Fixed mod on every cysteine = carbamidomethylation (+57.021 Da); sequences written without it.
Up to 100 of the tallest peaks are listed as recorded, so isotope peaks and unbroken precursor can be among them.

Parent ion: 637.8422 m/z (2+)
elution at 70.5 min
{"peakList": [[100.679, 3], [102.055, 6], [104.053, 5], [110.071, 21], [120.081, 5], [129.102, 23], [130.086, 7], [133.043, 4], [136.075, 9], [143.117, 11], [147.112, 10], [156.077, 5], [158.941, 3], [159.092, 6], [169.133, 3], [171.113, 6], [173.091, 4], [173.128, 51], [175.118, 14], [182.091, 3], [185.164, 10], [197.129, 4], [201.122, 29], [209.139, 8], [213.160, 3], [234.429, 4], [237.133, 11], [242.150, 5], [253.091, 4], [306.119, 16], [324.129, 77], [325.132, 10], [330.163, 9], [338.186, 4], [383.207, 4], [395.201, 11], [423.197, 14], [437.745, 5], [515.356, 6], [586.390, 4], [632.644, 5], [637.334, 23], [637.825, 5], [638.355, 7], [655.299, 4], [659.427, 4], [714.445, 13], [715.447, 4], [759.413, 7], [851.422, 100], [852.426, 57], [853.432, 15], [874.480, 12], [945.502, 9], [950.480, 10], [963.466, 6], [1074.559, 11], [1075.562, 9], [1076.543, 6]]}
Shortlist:
  SIEACGAAGLVVK 99%
Intensity explained: 29% | Bond coverage: 7 of 12 | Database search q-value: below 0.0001 | Protein match: Pyridoxal 5'-phosphate synthase subunit PdxT (pdxT, A0ABN3ZGK7) | Protein's organism: Bacillus atrophaeus | Observed mass: 1273.670 Da | Order taken from the database: S1-I2, G6-A7, G9-V12
Identified fragments:
102.055	immonium E
129.102	y(1)-H2O
130.086	y(1)-NH3
133.043	immonium C(cam)
147.112	y(1)
173.128	a(2)
201.122	b(2)
242.150	AGL internal
330.163	b(3)
437.745	y(9)^2+
515.356	y(5)
586.390	y(6)
714.445	y(8)
715.447	y(8) iso1
874.480	y(9)
945.502	y(10)
1074.559	y(11)
1075.562	y(11) iso1
Another precursor seems to contribute: ADHVPVWYMR (2+), giving y(1) 175.118, b(3) 324.129, b(4) 423.197, y(4) 655.299, y(6) 851.422

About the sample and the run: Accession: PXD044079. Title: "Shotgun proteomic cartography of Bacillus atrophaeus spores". Organism(s): Bacillus atrophaeus ATCC 9372. Conditions of this sample: strain: ATCC 9372; material: spores; extract: SDS-PAGE single band, trypsin digest. For digestion, trypsin was used. Acquisition was done on Q Exactive HF.